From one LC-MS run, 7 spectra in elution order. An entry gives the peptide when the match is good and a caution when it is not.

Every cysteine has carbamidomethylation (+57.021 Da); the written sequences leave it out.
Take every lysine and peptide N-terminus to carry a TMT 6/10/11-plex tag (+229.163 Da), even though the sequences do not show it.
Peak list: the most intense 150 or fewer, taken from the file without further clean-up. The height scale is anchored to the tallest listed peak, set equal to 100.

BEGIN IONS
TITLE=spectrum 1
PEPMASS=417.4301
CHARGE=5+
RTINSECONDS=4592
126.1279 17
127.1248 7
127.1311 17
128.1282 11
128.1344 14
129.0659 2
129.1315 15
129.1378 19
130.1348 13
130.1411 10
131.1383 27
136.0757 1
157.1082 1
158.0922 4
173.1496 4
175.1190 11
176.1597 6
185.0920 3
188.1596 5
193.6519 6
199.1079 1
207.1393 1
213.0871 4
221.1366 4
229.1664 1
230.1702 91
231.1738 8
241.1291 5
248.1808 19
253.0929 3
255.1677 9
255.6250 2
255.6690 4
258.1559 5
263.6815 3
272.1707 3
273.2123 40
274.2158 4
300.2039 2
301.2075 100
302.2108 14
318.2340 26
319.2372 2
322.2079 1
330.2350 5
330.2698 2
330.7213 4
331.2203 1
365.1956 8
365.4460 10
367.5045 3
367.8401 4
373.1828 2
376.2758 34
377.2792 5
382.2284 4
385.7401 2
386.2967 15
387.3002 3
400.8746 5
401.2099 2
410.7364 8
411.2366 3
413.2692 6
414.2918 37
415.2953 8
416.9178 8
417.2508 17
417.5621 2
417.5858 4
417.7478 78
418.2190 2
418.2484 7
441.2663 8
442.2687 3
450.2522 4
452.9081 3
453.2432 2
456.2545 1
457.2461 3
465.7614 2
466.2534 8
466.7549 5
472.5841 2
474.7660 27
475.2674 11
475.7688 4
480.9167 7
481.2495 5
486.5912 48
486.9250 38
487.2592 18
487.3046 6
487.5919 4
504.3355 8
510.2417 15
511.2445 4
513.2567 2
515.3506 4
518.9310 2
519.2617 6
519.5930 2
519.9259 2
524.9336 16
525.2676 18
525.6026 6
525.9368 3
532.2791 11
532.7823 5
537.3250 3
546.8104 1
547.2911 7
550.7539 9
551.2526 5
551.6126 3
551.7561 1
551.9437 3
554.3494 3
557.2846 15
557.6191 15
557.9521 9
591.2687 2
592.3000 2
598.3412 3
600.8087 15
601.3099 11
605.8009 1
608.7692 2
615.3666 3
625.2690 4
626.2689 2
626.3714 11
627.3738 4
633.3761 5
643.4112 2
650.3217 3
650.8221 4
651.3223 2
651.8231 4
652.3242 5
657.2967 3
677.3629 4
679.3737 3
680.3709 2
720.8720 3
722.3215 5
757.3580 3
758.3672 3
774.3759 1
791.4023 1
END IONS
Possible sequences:
- AIPDTRHDQCQRK (very high)
Explained peaks: 301.21 [b1], 230.17 [whole tag], 486.59 [y9^3], 273.21 [a1], 486.93 [y9^3 iso1], 414.29 [b2], 376.28 [y1], 131.14 [reporter ion], 474.77 [y5^2], 129.14 [reporter ion], 487.26 [y9^3 iso2], 525.27 [y10^3 iso1], 127.13 [reporter ion], 126.13 [reporter ion], 524.93 [y10^3], 129.13 [reporter ion], 386.30 [a2], 600.81 [y7^2], 557.62 [y11^3 iso1], 510.24 [int DTRH], 557.28 [y11^3], 302.21 [b1 iso1], 128.13 [reporter ion], 130.13 [reporter ion], 601.31 [y7^2 iso1], 626.37 [b4], 128.13 [reporter ion], 475.27 [y5^2 iso1], 532.28 [y6^2], 130.14 [reporter ion], 557.95 [y11^3 iso2], 410.74 [y4^2], 415.30 [b2 iso1], 466.25 [y5-NH3^2], 231.17 [whole tag iso1], 127.12 [reporter ion], 525.60 [y10^3 iso2], 258.16 [int TR], 722.32 [int PDTRHD], 400.87 [y7^3], 377.28 [y1 iso1], 532.78 [y6^2 iso1], 466.75 [y5-NH3^2 iso1], 627.37 [b4 iso1], 213.09 [int PD], 487.59 [y9^3 iso3], 515.35 [y2-NH3], 274.22 [a1 iso1], 475.77 [y5^2 iso2], 330.72 [y3^2], 511.24 [int DTRH iso1], 525.94 [y10^3 iso3], 387.30 [a2 iso1], 452.91 [y8^3], 185.09 [int PD-CO], 253.09 [int HD], 411.24 [y4^2 iso1], 720.87 [y9-NH3^2], 592.30 [y7-NH3^2], 401.21 [y7^3 iso1], 373.18 [int DTR], 643.41 [y3-NH3], 453.24 [y8^3 iso1], 331.22 [y3^2 iso1], 322.21 [y3-NH3^2]

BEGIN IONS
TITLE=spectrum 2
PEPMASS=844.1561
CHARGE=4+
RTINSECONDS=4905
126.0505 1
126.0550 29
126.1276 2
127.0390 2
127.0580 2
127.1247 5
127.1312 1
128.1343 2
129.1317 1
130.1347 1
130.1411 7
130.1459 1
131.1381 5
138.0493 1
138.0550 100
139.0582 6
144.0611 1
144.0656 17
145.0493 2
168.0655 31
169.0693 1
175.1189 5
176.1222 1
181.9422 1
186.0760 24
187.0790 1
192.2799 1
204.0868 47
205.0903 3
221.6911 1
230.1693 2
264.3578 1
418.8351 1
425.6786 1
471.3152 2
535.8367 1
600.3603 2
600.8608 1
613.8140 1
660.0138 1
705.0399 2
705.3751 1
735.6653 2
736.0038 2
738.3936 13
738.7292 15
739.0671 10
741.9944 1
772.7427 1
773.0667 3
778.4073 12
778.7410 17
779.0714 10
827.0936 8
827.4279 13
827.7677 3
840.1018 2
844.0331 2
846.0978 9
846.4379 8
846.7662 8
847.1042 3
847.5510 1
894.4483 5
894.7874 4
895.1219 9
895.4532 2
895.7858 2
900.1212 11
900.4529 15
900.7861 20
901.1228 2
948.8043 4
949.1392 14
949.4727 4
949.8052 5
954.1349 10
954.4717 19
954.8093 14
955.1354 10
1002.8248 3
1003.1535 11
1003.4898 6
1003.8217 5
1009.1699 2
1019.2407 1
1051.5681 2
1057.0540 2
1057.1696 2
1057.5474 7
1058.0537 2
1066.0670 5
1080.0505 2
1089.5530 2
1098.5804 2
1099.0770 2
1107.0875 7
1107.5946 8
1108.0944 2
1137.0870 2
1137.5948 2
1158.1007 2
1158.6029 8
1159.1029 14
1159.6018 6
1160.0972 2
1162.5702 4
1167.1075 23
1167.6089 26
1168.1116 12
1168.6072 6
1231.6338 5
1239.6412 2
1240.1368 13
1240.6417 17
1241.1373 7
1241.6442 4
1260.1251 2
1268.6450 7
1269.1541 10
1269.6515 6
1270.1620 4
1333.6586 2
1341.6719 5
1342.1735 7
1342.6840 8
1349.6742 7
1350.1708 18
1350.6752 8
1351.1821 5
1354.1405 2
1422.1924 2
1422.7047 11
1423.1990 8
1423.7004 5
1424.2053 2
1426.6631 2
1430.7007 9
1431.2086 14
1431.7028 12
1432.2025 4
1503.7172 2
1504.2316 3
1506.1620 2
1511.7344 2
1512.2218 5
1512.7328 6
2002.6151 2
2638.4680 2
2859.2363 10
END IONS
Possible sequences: unassigned

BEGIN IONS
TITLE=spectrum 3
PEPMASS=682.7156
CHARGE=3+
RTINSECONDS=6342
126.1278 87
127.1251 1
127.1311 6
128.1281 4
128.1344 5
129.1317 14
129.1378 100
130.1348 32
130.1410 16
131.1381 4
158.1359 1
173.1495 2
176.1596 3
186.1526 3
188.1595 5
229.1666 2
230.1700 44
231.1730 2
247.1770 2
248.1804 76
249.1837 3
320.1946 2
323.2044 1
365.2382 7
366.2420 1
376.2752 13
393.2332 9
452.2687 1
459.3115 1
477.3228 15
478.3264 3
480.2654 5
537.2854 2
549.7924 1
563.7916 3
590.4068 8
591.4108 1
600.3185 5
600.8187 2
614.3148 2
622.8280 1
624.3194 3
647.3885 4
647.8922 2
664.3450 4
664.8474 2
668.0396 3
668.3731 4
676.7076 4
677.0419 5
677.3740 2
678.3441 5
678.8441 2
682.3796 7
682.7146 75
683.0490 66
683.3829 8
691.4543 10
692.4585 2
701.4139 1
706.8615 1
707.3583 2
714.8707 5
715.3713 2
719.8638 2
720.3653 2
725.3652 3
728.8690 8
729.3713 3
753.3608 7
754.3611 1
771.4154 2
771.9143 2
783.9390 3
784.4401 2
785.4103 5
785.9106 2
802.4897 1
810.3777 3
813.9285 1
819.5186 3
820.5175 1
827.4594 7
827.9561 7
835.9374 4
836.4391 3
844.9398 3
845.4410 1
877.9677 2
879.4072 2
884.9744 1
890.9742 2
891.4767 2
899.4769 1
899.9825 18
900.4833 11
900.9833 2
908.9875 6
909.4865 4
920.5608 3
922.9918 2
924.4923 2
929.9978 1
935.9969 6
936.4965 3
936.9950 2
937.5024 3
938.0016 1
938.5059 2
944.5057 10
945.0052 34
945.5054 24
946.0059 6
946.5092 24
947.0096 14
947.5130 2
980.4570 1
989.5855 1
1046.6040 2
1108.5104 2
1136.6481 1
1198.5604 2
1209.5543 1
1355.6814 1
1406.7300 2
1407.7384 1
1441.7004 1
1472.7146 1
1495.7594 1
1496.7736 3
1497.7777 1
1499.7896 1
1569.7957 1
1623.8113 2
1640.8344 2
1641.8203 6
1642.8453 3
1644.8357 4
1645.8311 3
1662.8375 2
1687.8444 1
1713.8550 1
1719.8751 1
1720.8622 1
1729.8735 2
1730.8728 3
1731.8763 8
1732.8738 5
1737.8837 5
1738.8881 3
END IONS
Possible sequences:
- YGSQPLQSTQHITK (very low)
Explained peaks: 129.14 [reporter ion], 126.13 [reporter ion], 682.71 [p^3], 683.05 [p^3 iso1], 230.17 [whole tag], 130.13 [reporter ion], 130.14 [reporter ion], 477.32 [y2], 129.13 [reporter ion], 376.28 [y1], 393.23 [b1], 683.38 [p^3 iso2], 728.87 [b11^2], 590.41 [y3], 827.46 [y13^2], 827.96 [y13^2 iso1], 365.24 [a1], 127.13 [reporter ion], 128.13 [reporter ion], 785.41 [b12^2], 677.04 [p-H2O^3 iso1], 676.71 [p-H2O^3], 128.13 [reporter ion], 131.14 [reporter ion], 835.94 [b13^2], 729.37 [b11^2 iso1], 478.33 [y2 iso1], 836.44 [b13^2 iso1], 677.37 [p-H2O^3 iso2], 719.86 [b11-H2O^2], 537.29 [b3], 785.91 [b12^2 iso1], 720.37 [b11-H2O^2 iso1], 231.17 [whole tag iso1], 366.24 [a1 iso1], 459.31 [y2-H2O], 591.41 [y3 iso1], 127.13 [reporter ion]

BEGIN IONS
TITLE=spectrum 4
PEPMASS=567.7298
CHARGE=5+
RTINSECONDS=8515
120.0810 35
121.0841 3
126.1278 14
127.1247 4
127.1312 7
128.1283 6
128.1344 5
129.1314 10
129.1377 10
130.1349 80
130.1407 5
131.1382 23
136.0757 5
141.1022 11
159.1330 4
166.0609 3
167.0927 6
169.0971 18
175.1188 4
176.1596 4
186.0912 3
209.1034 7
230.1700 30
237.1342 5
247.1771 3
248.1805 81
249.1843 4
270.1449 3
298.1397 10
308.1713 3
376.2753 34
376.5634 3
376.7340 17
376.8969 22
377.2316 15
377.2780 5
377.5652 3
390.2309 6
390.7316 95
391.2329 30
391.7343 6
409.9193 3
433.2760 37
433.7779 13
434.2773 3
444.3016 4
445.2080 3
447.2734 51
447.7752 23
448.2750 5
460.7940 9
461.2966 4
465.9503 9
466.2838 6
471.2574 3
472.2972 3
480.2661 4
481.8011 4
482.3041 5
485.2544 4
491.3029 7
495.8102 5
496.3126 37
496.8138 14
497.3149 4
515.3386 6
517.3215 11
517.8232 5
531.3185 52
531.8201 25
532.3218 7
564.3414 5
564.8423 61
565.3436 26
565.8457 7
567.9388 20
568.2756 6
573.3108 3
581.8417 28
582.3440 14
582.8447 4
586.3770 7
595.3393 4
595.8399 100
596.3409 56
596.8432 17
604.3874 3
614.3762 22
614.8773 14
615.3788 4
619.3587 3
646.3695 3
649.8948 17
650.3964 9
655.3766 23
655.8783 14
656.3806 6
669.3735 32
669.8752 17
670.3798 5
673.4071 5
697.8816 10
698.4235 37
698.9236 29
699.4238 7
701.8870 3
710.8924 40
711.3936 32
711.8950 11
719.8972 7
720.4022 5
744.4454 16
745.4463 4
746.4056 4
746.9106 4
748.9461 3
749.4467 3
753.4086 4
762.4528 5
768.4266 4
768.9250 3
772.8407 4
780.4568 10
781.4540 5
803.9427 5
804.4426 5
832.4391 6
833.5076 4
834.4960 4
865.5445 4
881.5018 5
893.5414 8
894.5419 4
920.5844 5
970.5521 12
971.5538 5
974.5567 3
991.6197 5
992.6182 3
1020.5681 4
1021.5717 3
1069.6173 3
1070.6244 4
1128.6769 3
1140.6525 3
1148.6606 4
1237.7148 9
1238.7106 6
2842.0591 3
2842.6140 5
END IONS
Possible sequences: not identified

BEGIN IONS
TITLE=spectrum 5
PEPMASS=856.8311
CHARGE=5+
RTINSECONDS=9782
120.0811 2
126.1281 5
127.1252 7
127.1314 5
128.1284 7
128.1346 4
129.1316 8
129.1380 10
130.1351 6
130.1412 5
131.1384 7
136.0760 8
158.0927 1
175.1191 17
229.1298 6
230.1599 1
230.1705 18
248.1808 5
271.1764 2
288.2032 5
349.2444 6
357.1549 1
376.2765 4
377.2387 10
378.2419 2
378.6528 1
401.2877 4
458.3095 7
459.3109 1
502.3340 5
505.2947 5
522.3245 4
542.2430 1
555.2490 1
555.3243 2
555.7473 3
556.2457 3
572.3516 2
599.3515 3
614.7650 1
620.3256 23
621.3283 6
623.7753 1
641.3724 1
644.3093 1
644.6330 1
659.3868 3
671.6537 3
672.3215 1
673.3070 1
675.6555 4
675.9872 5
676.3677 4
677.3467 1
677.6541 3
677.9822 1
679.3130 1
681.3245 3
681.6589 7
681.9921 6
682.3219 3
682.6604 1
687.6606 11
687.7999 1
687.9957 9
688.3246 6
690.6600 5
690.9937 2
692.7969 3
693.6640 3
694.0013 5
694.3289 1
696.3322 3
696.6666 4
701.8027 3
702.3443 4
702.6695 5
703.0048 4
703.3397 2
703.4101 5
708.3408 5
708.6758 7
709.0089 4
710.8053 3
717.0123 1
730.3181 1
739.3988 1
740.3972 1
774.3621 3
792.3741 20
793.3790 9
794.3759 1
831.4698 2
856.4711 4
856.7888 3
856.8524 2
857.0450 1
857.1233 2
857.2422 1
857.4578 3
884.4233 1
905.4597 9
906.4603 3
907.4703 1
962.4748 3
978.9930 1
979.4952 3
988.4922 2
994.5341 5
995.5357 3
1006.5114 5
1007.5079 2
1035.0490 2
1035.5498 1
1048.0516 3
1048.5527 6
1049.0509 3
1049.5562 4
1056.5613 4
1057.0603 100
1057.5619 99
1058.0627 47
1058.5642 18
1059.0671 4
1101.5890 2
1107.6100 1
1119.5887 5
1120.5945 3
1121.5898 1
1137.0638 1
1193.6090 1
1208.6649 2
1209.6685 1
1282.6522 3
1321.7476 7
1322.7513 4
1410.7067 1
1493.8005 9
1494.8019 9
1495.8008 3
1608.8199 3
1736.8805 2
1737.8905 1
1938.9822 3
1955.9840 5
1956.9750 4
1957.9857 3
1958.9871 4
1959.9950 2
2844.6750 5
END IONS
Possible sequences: unassigned

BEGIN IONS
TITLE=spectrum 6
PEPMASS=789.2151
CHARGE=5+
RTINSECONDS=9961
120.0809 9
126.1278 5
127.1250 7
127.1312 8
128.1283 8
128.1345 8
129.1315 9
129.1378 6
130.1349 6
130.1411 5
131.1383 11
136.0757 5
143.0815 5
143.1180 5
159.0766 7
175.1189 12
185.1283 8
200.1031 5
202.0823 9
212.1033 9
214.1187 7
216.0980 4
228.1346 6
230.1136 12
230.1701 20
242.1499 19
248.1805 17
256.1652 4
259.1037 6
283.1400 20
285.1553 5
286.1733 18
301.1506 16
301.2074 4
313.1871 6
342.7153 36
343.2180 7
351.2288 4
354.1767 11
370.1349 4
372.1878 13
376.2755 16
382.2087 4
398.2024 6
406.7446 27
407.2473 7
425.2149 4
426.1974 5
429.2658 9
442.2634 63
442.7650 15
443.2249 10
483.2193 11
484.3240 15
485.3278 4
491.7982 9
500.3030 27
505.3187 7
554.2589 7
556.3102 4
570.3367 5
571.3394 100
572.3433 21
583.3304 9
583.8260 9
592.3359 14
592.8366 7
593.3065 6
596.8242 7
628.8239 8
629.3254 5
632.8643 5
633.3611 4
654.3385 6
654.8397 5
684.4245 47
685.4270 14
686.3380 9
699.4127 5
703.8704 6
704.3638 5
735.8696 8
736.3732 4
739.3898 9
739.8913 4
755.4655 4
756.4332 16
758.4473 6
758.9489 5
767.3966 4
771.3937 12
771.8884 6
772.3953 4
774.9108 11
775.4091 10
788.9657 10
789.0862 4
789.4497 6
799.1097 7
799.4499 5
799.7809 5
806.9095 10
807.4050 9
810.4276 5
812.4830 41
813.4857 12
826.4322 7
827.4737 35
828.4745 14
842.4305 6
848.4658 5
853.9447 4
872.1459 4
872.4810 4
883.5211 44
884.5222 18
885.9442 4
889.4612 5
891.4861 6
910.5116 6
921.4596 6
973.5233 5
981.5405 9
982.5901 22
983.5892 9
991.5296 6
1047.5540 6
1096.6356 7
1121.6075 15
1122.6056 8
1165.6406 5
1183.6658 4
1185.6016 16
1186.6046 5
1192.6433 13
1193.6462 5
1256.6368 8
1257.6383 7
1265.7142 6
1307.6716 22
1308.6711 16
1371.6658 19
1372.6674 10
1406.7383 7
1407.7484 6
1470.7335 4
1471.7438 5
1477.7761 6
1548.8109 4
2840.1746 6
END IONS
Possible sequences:
- AQAALQAVNSVQSGNLALAASAAAVDAGM[+15.9949]AM[+15.9949]AGQSPVLR (high)
Explained peaks: 571.34 [b4], 684.42 [b5], 883.52 [b7], 812.48 [b6], 827.47 [y8], 500.30 [b3], 982.59 [b8], 572.34 [b4 iso1], 283.14 [int VNS-H2O], 230.17 [whole tag], 242.15 [int AAV], 1371.67 [y14-CH4SO], 884.52 [b7 iso1], 301.15 [int VNS], 1185.60 [y25-H2O^2], 756.43 [y7], 484.32 [y4], 685.43 [b5 iso1], 828.47 [y8 iso1], 372.19 [int AVNS], 175.12 [y1], 230.11 [int AAS], 813.49 [b6 iso1], 131.14 [reporter ion], 1372.67 [y14-CH4SO iso1], 429.27 [b2], 983.59 [b8 iso1], 129.13 [reporter ion], 212.10 [int AAS-H2O], 1256.64 [y13-CH4SO], 128.13 [reporter ion], 127.13 [reporter ion], 128.13 [reporter ion], 214.12 [int AAA], 1096.64 [b9], 1257.64 [y13-CH4SO iso1], 127.13 [reporter ion], 313.19 [int ALQ], 130.13 [reporter ion], 129.14 [reporter ion], 910.51 [y9-CH4SO], 259.10 [int SGN], 1265.71 [b11-NH3], 130.14 [reporter ion], 126.13 [reporter ion], 699.41 [y6], 1471.74 [y15-CH4SO iso1], 285.16 [int AVN], 256.17 [int AAL], 1470.73 [y15-CH4SO], 485.33 [y4 iso1], 1183.67 [b10], 301.21 [b1]

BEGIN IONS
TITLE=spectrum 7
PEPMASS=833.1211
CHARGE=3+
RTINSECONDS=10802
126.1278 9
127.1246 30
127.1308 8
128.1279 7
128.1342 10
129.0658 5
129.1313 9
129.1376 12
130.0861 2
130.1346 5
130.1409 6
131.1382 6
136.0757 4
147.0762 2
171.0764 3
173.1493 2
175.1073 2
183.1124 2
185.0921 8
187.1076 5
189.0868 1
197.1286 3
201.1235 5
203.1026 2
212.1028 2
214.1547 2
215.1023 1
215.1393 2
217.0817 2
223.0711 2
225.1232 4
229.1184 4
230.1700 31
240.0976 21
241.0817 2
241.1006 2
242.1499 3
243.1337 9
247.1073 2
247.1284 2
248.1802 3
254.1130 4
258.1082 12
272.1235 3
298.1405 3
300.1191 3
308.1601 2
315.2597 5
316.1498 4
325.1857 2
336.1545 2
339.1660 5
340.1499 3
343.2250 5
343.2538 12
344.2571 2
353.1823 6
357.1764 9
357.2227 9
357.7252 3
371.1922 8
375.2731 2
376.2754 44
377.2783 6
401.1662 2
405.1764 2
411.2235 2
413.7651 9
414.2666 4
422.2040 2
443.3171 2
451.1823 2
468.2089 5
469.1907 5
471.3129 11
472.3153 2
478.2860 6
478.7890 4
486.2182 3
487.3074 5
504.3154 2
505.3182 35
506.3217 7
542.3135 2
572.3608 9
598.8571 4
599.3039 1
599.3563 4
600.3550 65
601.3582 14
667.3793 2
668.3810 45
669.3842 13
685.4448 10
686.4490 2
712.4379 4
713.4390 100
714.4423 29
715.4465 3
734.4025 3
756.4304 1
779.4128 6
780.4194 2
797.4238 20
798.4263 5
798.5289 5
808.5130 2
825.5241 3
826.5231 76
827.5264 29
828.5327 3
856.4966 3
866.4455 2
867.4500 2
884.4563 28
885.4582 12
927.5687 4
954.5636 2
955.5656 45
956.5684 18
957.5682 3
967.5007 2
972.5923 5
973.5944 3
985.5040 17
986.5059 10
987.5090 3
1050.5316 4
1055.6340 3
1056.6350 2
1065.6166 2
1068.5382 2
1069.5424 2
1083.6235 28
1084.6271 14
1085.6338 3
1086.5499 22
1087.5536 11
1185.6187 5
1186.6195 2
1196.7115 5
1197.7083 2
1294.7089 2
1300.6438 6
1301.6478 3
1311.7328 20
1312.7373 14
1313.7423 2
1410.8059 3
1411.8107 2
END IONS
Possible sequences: unidentified

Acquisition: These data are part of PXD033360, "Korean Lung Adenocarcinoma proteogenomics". Sample organism: Homo sapiens. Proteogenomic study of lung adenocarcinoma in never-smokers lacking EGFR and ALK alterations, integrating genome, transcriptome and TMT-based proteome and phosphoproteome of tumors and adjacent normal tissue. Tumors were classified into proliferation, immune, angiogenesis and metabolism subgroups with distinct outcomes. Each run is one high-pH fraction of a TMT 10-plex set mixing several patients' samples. Sample conditions: material: lung tissue; clinical group: never-smoker lung adenocarcinoma without EGFR or ALK alteration; extract: tryptic peptides, high-pH reversed-phase fraction, global proteome; fraction: 18. Protease for the digest: trypsin. The instrument in this experiment was Q Exactive; ions were fragmented by HCD.